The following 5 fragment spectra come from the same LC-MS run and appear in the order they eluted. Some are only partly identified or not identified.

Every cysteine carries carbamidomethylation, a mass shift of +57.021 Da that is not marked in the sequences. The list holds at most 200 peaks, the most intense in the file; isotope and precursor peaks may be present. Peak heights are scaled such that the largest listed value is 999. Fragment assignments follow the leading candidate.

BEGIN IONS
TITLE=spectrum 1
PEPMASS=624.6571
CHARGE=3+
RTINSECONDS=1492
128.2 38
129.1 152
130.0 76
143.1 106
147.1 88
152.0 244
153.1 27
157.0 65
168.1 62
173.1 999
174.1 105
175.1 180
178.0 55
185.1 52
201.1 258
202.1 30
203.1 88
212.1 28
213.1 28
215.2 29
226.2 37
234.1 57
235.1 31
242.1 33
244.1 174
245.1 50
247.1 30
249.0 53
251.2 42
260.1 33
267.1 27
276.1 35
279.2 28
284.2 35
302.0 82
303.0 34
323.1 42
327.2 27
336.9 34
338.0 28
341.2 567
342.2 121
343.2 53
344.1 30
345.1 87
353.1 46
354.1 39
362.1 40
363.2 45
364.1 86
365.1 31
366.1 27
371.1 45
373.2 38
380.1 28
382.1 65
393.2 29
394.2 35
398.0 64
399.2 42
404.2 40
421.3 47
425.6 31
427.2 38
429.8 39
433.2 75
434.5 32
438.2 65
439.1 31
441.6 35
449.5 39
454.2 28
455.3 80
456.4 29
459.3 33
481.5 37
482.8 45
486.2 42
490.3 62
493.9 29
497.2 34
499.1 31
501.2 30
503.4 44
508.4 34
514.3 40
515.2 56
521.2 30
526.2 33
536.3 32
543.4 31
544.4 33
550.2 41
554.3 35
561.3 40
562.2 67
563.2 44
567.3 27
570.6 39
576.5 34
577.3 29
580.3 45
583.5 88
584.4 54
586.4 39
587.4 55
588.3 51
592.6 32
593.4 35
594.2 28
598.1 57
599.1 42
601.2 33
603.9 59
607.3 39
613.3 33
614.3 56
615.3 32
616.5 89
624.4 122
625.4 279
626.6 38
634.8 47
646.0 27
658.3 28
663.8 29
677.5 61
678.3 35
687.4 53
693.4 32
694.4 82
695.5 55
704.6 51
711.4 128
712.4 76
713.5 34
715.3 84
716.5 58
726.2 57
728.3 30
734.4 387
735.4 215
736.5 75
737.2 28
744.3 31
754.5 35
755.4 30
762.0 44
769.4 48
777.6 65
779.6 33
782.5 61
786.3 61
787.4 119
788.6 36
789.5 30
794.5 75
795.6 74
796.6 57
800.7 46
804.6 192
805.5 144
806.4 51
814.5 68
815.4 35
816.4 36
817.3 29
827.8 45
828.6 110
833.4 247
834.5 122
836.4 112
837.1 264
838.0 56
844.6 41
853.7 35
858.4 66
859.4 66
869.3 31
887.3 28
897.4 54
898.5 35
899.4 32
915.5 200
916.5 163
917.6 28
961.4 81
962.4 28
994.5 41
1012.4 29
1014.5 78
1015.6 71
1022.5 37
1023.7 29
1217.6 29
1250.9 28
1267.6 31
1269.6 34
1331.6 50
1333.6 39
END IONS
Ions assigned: -
ID: not identified

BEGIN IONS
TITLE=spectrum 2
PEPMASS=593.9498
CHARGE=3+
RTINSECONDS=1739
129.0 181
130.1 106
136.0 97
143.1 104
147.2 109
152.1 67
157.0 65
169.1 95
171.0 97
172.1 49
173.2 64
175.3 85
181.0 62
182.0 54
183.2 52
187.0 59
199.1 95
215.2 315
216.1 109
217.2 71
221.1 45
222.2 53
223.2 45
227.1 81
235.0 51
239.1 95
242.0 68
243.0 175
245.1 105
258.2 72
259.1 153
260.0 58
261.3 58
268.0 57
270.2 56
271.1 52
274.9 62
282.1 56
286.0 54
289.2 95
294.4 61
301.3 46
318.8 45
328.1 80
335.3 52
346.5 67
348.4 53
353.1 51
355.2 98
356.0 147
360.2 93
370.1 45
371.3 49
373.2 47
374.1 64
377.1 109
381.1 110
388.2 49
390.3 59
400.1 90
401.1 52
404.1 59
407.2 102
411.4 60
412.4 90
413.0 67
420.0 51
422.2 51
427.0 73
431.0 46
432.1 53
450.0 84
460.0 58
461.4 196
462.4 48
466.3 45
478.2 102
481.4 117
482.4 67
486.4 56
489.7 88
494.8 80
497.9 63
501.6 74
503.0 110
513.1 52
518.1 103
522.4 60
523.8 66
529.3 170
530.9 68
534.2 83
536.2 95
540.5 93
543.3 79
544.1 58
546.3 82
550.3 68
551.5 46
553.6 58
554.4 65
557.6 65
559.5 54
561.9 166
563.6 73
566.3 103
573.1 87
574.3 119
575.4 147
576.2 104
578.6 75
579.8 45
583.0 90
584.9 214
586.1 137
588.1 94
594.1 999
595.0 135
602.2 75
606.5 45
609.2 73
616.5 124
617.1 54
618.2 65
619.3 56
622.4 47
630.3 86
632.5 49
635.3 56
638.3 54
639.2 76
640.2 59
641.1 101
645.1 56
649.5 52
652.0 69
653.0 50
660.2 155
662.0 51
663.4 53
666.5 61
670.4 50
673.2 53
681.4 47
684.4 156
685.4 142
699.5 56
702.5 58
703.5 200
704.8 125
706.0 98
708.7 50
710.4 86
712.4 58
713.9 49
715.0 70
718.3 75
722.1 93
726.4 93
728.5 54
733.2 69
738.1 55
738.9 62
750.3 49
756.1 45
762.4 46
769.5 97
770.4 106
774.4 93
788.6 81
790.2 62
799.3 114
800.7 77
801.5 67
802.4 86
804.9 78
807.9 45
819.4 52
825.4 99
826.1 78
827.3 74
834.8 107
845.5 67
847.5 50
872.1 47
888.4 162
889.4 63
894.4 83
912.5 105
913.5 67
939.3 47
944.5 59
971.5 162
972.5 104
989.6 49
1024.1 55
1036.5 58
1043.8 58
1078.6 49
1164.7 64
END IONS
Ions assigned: y1 (147.2) | a2 (215.2) | b2 (243.0) | y7^3 (259.1) | y2 (289.2) | y3 (360.2) | y4 (461.4) | y4+i (462.4) | y5 (574.3) | y10^2 (583.0) | b11^2 (660.2) | y6 (703.5) | y13^2 (769.5) | y7 (774.4) | y8 (888.4) | y8+i (889.4) | y10 (1164.7)
ID: LEDEEEM[+15.9949]NAELTAK[+14.0157]K
How sure: strong, 90%

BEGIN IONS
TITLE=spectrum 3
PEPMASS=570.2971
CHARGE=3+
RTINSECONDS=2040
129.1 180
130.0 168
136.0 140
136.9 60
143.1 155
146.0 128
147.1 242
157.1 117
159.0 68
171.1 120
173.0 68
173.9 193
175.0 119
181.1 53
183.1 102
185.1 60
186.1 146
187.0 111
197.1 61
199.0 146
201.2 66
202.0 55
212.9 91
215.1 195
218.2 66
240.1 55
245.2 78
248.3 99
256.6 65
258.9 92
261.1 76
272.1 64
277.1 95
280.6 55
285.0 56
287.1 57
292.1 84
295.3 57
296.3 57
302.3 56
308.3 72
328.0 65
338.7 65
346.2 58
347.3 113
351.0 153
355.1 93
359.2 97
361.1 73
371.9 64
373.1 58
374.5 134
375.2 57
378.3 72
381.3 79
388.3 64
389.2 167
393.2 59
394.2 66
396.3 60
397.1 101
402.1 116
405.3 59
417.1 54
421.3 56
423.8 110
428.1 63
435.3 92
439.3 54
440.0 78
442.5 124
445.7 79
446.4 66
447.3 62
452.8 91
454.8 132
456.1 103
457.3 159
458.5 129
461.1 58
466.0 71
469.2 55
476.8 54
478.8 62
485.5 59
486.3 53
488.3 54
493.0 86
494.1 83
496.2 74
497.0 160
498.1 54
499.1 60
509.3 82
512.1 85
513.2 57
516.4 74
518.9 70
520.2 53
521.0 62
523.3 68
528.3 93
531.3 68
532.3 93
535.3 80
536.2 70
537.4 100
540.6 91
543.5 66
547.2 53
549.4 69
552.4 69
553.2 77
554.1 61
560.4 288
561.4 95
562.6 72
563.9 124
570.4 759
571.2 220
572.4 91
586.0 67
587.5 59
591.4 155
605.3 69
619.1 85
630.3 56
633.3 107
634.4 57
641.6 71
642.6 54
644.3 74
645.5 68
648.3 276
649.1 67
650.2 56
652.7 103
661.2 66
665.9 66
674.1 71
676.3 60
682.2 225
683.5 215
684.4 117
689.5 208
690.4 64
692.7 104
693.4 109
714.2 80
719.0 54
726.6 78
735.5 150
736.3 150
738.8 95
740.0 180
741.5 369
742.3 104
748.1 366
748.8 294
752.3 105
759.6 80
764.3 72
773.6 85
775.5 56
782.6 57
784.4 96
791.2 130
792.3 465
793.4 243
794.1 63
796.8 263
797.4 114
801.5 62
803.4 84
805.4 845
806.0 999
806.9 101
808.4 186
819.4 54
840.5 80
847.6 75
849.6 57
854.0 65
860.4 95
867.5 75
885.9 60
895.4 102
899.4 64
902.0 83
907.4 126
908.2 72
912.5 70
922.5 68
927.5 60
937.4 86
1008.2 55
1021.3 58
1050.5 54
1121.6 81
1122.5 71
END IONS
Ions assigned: y1-H2O (129.1) | imm Y (136.0) | y1 (147.1) | b2-H2O (197.1) | b2 (215.1) | y2 (248.3) | y3 (347.3) | y5 (560.4) | y5+i (561.4) | y10^2 (619.1) | y11^2 (683.5) | y6 (689.5) | y6+i (690.4) | y12^2 (748.1) | b6 (792.3) | b6+i (793.4) | y13^2 (805.4) | b7 (907.4)
ID: VDEERYDIEAK[+14.0157]VTK
How sure: strong, 85%

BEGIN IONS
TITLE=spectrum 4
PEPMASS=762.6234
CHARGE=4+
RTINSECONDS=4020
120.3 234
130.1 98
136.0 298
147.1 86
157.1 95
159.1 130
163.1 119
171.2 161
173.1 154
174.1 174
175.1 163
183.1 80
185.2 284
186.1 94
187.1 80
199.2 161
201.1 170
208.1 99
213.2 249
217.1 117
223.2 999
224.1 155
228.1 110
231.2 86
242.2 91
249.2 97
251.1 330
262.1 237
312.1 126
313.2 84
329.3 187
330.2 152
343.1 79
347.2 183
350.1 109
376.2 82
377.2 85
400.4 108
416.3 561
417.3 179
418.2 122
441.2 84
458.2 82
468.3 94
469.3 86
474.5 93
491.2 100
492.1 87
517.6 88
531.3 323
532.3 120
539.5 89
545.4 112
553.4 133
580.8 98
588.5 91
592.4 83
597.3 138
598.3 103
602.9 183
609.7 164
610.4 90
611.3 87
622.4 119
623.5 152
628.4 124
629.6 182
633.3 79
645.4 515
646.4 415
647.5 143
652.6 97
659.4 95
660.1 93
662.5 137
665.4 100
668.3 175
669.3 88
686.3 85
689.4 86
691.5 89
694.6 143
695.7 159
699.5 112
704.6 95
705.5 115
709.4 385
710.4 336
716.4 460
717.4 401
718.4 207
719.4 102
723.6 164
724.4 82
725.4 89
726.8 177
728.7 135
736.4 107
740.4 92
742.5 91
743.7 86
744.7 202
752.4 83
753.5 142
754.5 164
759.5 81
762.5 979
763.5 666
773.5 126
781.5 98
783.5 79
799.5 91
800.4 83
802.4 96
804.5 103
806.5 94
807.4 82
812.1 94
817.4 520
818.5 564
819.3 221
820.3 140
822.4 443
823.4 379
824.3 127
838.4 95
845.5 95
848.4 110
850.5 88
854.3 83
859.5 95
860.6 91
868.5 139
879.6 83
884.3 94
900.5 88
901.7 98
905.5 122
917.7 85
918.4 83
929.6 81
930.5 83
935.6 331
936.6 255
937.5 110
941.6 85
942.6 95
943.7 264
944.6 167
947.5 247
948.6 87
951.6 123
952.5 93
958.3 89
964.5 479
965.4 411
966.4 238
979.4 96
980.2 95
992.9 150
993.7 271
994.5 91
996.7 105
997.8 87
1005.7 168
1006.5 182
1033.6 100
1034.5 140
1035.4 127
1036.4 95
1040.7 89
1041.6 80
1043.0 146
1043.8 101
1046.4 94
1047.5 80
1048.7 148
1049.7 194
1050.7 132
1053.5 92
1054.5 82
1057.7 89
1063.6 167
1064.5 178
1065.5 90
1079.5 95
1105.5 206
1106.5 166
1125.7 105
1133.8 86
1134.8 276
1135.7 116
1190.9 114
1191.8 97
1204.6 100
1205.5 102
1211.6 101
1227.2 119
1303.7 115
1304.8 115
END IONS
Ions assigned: imm Y (136.0) | a2 (223.2) | b2 (251.1) | y4 (416.3) | y4+i (417.3) | a3 (441.2) | y5 (531.3) | y5+i (532.3) | b4 (597.3) | y6 (645.4) | b5 (668.3) | b5+i (669.3) | y7 (716.4) | b6 (781.5) | y8 (817.4) | b7 (838.4) | b16^2 (943.7) | b8 (951.6) | b8+i (952.5) | y9 (964.5) | y18^2 (1005.7) | y10 (1063.6) | y22^2 (1190.9)
ID: SYW[+31.9898]KALGISPFHEHAEVVFTANDSGPR
How sure: strong, 85%

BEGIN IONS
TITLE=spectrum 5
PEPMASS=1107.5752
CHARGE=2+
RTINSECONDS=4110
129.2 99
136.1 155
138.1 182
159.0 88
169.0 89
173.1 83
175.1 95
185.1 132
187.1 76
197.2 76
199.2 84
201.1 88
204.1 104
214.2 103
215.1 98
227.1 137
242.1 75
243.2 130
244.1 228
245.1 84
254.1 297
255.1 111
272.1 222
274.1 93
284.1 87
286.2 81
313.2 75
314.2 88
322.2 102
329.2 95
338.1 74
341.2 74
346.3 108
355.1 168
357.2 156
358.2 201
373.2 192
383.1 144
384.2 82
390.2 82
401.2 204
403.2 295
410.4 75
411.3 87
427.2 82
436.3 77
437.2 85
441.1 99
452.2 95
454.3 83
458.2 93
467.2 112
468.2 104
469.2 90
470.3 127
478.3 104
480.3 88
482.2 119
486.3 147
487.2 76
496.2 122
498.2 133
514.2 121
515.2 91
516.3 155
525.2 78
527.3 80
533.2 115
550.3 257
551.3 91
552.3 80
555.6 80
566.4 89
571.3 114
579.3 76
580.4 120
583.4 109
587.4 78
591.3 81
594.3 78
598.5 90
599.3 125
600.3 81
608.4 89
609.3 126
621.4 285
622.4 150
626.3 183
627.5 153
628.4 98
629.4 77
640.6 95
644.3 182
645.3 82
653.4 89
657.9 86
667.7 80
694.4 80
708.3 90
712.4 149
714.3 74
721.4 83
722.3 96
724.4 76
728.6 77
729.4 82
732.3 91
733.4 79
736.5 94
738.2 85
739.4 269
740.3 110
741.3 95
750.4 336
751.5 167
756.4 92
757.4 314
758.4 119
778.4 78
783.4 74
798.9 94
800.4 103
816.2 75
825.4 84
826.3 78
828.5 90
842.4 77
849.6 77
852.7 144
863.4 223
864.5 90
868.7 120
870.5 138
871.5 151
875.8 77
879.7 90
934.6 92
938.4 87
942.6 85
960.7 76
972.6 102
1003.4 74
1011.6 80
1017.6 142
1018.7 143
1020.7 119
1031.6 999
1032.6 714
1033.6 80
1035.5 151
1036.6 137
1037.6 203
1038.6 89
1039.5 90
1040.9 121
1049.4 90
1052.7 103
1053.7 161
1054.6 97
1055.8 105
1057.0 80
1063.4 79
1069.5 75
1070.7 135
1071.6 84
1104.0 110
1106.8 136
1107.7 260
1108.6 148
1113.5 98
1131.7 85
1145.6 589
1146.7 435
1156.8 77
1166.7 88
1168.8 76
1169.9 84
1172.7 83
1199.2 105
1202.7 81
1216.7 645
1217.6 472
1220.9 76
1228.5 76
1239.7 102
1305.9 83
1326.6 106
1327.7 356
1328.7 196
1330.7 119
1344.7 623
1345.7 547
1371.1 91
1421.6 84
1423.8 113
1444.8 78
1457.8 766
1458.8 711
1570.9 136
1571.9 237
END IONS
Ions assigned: -
ID: no reliable match

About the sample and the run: The sample was obtained from Homo sapiens. The study proposes an S-Trap-based microproteomics workflow on laser-capture microdissected Congo-red-positive areas of endomyocardial biopsies, with an intensity-based scoring algorithm for amyloid typing. Mass spectrometry typing was compared with immunohistochemistry and clinical data in patients with cardiac amyloidosis and inconclusive immunohistochemistry or atypical phenotype. The sample: material: endomyocardial biopsy, amyloid-rich microdissected area; clinical group: cardiac amyloidosis; extract: S-Trap tryptic digest. Digestion enzyme: trypsin. Instrument: Orbitrap Fusion, HCD. The fragment scans are low resolution (about ±0.5 m/z).